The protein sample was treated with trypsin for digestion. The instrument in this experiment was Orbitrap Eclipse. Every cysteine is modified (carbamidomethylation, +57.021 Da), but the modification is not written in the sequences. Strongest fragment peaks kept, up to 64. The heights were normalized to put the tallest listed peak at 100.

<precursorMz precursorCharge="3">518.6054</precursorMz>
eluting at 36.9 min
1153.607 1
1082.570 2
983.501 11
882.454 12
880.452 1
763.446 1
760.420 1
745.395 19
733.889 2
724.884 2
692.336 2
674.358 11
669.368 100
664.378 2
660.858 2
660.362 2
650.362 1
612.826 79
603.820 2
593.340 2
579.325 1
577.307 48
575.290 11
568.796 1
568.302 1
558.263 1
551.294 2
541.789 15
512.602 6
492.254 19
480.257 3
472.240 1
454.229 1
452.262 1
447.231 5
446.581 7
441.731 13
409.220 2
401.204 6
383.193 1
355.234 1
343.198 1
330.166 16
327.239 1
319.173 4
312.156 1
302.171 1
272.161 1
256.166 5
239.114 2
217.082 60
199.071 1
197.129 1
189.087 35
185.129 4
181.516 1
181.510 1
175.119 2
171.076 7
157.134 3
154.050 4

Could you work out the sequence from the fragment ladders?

Neutral precursor mass: 1552.794 Da, from m/z 518.6054 at charge 3+.

From the C-terminus, the y series, with water plus one proton (19.018) as its origin:
y1 175.119: +156.101 = R
y3 319.173: +144.054 = a gap (could be G + S, in either order)
y4 447.231: +128.058 = Q
y5 575.290: +128.059 = Q
y6 674.358: +99.068 = V
y7 745.395: +71.037 = A
y8 882.454: +137.059 = H
y9 983.501: +101.047 = T
y10 1082.570: +99.069 = V
y11 1153.607: +71.037 = A
What is left from the last y ion to MH+: 400.19 = a gap of unknown composition

b series, read from the N-terminus, beginning at a proton (1.007):
b2 217.082: +216.075 = a gap (could be D + T, or E + S, in either order)
b3 330.166: +113.084 = L/I
b4 401.204: +71.038 = A
b5 472.240: +71.036 = A
b(n) 880.452: +408.212 = a gap of unknown composition

Putting the steps together: <gap 216.075>LAAVTHAVQQ<gap 144.054>R. This is not a full sequence. L = Leu or Ile.

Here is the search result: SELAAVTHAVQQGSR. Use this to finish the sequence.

- SE: calculated 216.075, observed 216.075
- GS: calculated 144.053, observed 144.054
The peptide's calculated mass is 1552.796 Da.

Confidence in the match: 99%
Fragment matches:
157.134,LA-CO internal
175.119,y1
185.129,LA internal
189.087,a2
199.071,b2-H2O
217.082,b2
239.114,TH internal
256.166,LAA internal
272.161,AVT internal
302.171,a3
312.156,b3-H2O
319.173,y3
330.166,b3
343.198,AAVT internal
355.234,LAAV internal
383.193,b4-H2O
401.204,b4
409.220,AVTH internal
441.731,y8++
446.581,y13+++
447.231,y4
454.229,b5-H2O
472.240,b5
492.254,y9++
512.602,precursor-H2O+++
541.789,y10++
558.263,y5-NH3
568.302,y11-H2O++
568.796,y11-NH3++
575.290,y5
577.307,y11++
603.820,y12-H2O++
612.826,y12++
660.362,y13-H2O++
660.858,y13-NH3++
669.368,y13++
674.358,y6
724.884,y14-H2O++
733.889,y14++
745.395,y7
880.452,b9
882.454,y8
983.501,y9
1082.570,y10
1153.607,y11